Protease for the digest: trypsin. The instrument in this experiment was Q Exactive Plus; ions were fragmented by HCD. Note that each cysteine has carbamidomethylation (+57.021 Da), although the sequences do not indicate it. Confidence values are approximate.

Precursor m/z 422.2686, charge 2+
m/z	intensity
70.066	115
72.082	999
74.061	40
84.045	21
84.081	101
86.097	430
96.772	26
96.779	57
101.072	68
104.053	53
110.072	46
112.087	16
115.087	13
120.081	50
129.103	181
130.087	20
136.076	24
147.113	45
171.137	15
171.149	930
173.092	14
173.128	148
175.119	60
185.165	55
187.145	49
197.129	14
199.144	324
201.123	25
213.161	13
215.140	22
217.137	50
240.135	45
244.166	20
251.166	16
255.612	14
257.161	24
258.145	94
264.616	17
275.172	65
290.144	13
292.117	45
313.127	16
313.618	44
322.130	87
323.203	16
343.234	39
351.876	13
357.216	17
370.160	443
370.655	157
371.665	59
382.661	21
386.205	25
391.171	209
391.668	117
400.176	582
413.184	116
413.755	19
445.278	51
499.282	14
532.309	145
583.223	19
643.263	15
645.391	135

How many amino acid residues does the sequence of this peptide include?
Residues: 8.

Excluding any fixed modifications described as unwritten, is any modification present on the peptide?
No, none.

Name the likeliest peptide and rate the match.
1) VVISGLQK [high, 99%]

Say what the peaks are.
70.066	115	n/a
72.082	999	V immonium
74.061	40	n/a
84.045	21	Q-NH3 immonium
84.081	101	K-NH3 immonium
86.097	430	L/I immonium
96.772	26	n/a
96.779	57	n/a
101.072	68	Q immonium
104.053	53	n/a
110.072	46	n/a
112.087	16	n/a
115.087	13	n/a
120.081	50	n/a
129.103	181	y1-H2O
130.087	20	y1-NH3
136.076	24	n/a
147.113	45	y1
171.137	15	n/a
171.149	930	a2
173.092	14	n/a
173.128	148	int IS-CO
175.119	60	n/a
185.165	55	int VI-CO
187.145	49	n/a
197.129	14	n/a
199.144	324	b2
201.123	25	int IS
213.161	13	int VI
215.140	22	n/a
217.137	50	n/a
240.135	45	n/a
244.166	20	n/a
251.166	16	n/a
255.612	14	n/a
257.161	24	y2-H2O
258.145	94	y2-NH3
264.616	17	n/a
275.172	65	y2
290.144	13	n/a
292.117	45	n/a
313.127	16	n/a
313.618	44	n/a
322.130	87	n/a
323.203	16	y6++
343.234	39	n/a
351.876	13	n/a
357.216	17	int VISG
370.160	443	n/a
370.655	157	n/a
371.665	59	n/a
382.661	21	n/a
386.205	25	int SGLQ
391.171	209	n/a
391.668	117	n/a
400.176	582	n/a
413.184	116	n/a
413.755	19	precursor-NH3++
445.278	51	y4
499.282	14	n/a
532.309	145	y5
583.223	19	n/a
643.263	15	n/a
645.391	135	y6

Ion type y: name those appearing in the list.
y1, y2, y4, y5 and y6.

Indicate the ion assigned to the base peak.
The peak at m/z 72.082 is V immonium: the immonium ion of valine.

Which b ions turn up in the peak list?
b2.

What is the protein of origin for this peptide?
Multidrug efflux pump subunit AcrA (acrA, P0AE07, Escherichia coli), residues 359 to 366.